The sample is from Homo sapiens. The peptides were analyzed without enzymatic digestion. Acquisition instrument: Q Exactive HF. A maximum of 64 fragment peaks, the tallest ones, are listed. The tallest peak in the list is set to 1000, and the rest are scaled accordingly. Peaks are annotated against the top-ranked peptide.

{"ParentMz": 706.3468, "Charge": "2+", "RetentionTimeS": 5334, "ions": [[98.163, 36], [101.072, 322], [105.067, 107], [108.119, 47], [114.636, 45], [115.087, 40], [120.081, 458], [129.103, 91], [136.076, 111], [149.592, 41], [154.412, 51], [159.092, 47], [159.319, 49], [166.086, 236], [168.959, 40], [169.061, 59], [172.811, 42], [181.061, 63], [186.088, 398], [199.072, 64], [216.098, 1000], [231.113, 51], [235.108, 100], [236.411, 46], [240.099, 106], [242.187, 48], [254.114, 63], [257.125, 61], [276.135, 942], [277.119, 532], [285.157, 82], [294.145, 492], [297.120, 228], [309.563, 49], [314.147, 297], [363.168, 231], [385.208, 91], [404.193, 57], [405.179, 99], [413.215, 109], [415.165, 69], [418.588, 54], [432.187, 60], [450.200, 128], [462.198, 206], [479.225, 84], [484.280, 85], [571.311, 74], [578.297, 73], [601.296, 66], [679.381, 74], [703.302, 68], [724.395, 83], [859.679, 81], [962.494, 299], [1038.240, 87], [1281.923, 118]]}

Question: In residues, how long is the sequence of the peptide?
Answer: A total of 13 residues.

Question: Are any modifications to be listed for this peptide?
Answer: No reportable modification.

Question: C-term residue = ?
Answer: F = phenylalanine.

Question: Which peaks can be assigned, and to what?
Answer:
| m/z | ion |
|---|---|
| 101.072 | imm Q |
| 120.081 | imm F |
| 166.086 | y1 |
| 186.088 | internal-GQ |
| 199.072 | b2-17 |
| 216.098 | b2 |
| 235.108 | internal-FS |
| 257.125 | internal-QQ |
| 276.135 | y2-18 |
| 277.119 | y2-17 |
| 285.157 | internal-VGQ |
| 294.145 | y2 |
| 314.147 | internal-GQQ |
| 363.168 | b3 |
| 385.208 | internal-PSSL |
| 404.193 | y3-18 |
| 405.179 | y3-17 |
| 413.215 | internal-VGQQ |
| 432.187 | b4-18 |
| 450.200 | b4 |
| 462.198 | y4-17 |
| 479.225 | y4 |
| 484.280 | internal-PSSLV |
| 578.297 | y5 |
| 703.302 | b7-18 |
| 962.494 | y9 |

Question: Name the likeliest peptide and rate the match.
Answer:
  SQFSPSSLVGQQF (0.99)

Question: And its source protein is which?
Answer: Protein LSM14 homolog A (LSM14A, Q8ND56), residues 121 to 133.

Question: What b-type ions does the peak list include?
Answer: b2, b3 and b4.

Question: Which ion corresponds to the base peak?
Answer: m/z 216.098 is due to b2, that is, the first 2 residues (SQ), charge 1+.

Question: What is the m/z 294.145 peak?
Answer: Ion: y2. m/z: 294.145. Corresponds to the last 2 residues (QF), charge 1+.